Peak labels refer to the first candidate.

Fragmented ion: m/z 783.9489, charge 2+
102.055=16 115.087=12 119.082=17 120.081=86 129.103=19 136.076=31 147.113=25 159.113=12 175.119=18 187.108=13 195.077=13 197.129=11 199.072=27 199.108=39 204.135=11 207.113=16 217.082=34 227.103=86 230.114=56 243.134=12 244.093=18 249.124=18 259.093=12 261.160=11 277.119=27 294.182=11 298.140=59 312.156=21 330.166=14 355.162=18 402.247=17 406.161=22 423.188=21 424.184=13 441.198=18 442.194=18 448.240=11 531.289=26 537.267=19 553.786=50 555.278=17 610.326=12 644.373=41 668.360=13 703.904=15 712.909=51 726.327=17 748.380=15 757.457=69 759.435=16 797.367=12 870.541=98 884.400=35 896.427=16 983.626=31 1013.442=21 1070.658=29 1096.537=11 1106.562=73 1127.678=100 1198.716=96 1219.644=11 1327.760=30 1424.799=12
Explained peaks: 175.119 = y1 +R, 402.247 = y3 +NL, 531.289 = y4 +E, 644.373 = y5 +L, 757.457 = y6 +L, 870.541 = y7 +I, 983.626 = y8 +I, 1070.658 = y9 +S, 1127.678 = y10 +G, 1198.716 = y11 +A, 1327.760 = y12 +E, 1424.799 = y13 +P, 712.909 = y13²⁺, 703.904 = y13-H2O²⁺, 115.087 = a2, 298.140 = internal APE, 355.162 = internal PEAG, 442.194 = internal PEAGS, 555.278 = internal PEAGSI, 102.055 = imm E
Suggested sequence: AAPEAGSIILLENLR (0.99)
Theoretical neutral mass: 1565.8777 Da
Error: +3.5 ppm
Explained intensity: 42%
Protein match: Phosphoglycerate kinase (LOC116299999, A0A6P8IBD6)
Position in protein: 107-121
Precursor neutral mass: 1565.883 Da
Peptide ends: one end was not made by the enzyme

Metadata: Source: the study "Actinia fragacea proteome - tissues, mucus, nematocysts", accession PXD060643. The material is from Actinia fragacea. Conditions of this sample: extract: SDT buffer protein extract, trypsin digest. Digestion of the proteins employed trypsin. Tandem mass spectra were obtained on Q Exactive HF by means of HCD fragmentation.